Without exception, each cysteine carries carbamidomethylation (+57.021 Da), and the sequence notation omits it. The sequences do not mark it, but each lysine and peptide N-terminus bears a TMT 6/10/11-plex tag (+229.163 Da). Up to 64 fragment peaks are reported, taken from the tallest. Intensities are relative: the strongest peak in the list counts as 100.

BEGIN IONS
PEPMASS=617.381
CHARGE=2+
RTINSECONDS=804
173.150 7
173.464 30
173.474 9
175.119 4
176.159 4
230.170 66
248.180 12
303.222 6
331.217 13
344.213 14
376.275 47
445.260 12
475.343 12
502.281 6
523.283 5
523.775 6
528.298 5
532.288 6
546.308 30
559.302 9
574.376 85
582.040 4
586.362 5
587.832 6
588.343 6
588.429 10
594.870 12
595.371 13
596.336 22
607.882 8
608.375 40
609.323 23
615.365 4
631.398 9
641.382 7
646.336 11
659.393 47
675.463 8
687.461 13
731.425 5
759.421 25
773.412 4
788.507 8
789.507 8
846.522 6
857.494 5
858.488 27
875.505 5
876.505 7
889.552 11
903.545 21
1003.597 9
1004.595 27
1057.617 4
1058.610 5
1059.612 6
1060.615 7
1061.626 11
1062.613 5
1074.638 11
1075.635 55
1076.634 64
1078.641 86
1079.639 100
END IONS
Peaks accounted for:
y1 +K 376.28
y2 +V 475.34
y3 +L 588.43
y4 +S 675.46
y5 +N 789.51
y6 +G 846.52
y7 +G 903.55
b1 +T 331.22
b3 +GG 445.26
b4 +N 559.30
b5 +S 646.34
b6 +L 759.42
b7 +V 858.49
a1 303.22
a6 731.43
precursor-H2O++ 608.38
intact tag 230.17
Assignment: TGGNSLVK
Confidence: very high, 99%
PTMs: only the fixed ones
Formula: C48[13C]8H98N12[15N]2O16
Theoretical neutral mass: 1232.7494 Da
Protein match: GTPase-activating protein for-like protein (CTHT_0033600, G0S5U0)
Stretches of unproven order: none
Likely interfering peptide: NTTIPTK (2+), giving b3 546.31, y3 574.38, b4 659.39, y4 687.46, y5 788.51, b6 857.49, y6 889.55

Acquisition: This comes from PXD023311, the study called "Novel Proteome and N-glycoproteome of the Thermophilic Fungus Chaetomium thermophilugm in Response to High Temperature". The biological source of the sample is Thermochaetoides thermophila. The sample: strain: CGMCC 3.17990; material: mycelium; medium: CCM medium; time: 3 days growth; temperature: 30, 50 and 55 °C mixed in one TMT set; fraction: 15. Digest: trypsin. Setup: Q Exactive Plus, HCD.